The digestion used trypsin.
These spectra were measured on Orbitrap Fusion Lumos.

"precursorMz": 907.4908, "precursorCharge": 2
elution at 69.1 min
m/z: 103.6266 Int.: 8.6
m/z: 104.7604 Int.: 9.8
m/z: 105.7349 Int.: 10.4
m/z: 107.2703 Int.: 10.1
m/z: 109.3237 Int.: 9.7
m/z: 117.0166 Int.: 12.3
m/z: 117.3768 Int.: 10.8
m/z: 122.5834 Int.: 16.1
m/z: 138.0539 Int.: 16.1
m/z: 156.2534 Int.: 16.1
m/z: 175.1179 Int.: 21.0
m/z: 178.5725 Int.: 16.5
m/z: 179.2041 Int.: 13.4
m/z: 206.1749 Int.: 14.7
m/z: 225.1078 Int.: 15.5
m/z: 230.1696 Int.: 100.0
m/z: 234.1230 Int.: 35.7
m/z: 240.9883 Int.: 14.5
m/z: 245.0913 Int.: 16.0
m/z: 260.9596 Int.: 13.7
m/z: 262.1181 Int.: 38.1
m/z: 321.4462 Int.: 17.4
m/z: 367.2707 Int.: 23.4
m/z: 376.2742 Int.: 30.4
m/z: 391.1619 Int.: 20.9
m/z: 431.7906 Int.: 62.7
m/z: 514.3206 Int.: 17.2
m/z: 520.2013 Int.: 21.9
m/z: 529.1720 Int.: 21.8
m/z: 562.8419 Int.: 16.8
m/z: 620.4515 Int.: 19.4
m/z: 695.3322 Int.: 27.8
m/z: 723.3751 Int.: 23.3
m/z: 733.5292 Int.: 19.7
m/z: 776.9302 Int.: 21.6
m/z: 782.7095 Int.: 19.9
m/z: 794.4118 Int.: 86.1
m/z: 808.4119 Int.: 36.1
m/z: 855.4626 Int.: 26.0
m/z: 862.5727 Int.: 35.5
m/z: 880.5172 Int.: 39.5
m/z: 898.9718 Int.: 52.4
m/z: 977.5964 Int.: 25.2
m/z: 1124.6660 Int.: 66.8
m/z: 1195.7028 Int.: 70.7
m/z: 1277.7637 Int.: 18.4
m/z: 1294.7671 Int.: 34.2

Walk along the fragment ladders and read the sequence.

Given a precursor m/z of 907.4908 and a charge of 2+, the neutral mass equals 1812.967 Da.

We read the y series from the C-terminus, starting from water plus a proton (19.018):
y1 376.2742: +357.2564 = K(+229.16)
y2 733.5292: +357.2550 = K(+229.16)
y3 862.5727: +129.0435 = E
y4 977.5964: +115.0237 = D
y5 1124.6660: +147.0696 = F
y6 1195.7028: +71.0368 = A
y7 1294.7671: +99.0643 = V
Spacing between the final y ion and MH+: 519.21 = a gap of unknown composition

From the N-terminus, the b series, with one proton (1.007) as its origin:
b2 262.1181: +261.1108 = perhaps F + N (order unknown)
b3 391.1619: +129.0438 = E
b4 520.2013: +129.0394 = E

These singly charged ions give only part of the sequence: <261.1108>EEVAFDEK[TMT6plex]K[TMT6plex].

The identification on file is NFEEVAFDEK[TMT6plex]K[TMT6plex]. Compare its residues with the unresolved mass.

- NF: calculated 261.111, observed 261.1108
Its calculated mass is 1812.966 Da, and the precursor gives 1812.967.

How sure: 99%
Marked peaks: y1 = 376.2742, y2 = 733.5292, y3 = 862.5727, y4 = 977.5964, y5 = 1124.6660, y5^2+ = 562.8419, y6 = 1195.7028, y7 = 1294.7671, y9^2+ = 776.9302, b2 = 262.1181, b3 = 391.1619, b4 = 520.2013, b2-NH3 = 245.0913, a2 = 234.1230, prec-NH3^2+ = 898.9718, cleaved tag = 230.1696